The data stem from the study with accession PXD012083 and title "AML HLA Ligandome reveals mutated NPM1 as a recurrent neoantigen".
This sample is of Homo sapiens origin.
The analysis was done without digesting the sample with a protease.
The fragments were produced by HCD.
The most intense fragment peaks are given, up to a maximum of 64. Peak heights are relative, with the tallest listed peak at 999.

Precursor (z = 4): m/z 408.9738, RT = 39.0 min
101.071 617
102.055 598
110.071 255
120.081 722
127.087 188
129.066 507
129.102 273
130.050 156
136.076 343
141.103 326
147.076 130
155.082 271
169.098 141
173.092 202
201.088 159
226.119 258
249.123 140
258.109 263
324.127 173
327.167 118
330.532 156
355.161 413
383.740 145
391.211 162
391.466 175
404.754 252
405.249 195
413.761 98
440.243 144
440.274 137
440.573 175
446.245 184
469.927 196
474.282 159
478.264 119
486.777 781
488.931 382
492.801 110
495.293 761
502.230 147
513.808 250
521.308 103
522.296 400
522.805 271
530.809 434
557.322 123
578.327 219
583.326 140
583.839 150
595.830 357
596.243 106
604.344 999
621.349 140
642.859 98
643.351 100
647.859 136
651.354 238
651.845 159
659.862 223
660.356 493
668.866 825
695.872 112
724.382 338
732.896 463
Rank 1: APGAEFAPNKRRRY (0.90)
Modifications: none
Elemental formula: C72H113N25O19
Backbone bonds with an ion: 6 of 13
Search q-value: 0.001
Protein: Non-POU domain-containing octamer-binding protein (NONO, Q15233)
Species: Homo sapiens
Precursor neutral mass: 1631.866 Da
Order not fixed by the main ion series: A1-P2, P8-Y14
Peak labels:
101.071 617 int(GA-28)
102.055 598 Imm-E
110.071 255 ?
120.081 722 Imm-F
127.087 188 int(PG-28)
129.066 507 int(GA)
129.102 273 ?
130.050 156 ?
136.076 343 Imm-Y
141.103 326 a2
147.076 130 ?
155.082 271 int(PG)
169.098 141 b2
173.092 202 int(AE-28)
201.088 159 int(AE)
226.119 258 b3
249.123 140 ?
258.109 263 int(GAE)
324.127 173 ?
327.167 118 ?
330.532 156 y7^3+
355.161 413 int(PGAE)
383.740 145 ?
391.211 162 ?
391.466 175 ?
404.754 252 ?
405.249 195 ?
413.761 98 ?
440.243 144 ?
440.274 137 ?
440.573 175 ?
446.245 184 y10^3+
469.927 196 y11^3+
474.282 159 ?
478.264 119 ?
486.777 781 y7-17^2+
488.931 382 y12^3+
492.801 110 ?
495.293 761 y7^2+
502.230 147 int(PGAEF)
513.808 250 ?
521.308 103 ?
522.296 400 y8-17^2+
522.805 271 ?
530.809 434 y8^2+
557.322 123 ?
578.327 219 ?
583.326 140 ?
583.839 150 ?
595.830 357 y9-17^2+
596.243 106 ?
604.344 999 y9^2+
621.349 140 ?
642.859 98 ?
643.351 100 ?
647.859 136 ?
651.354 238 ?
651.845 159 ?
659.862 223 y10-18^2+
660.356 493 y10-17^2+
668.866 825 y10^2+
695.872 112 y11-17^2+
724.382 338 y12-17^2+
732.896 463 y12^2+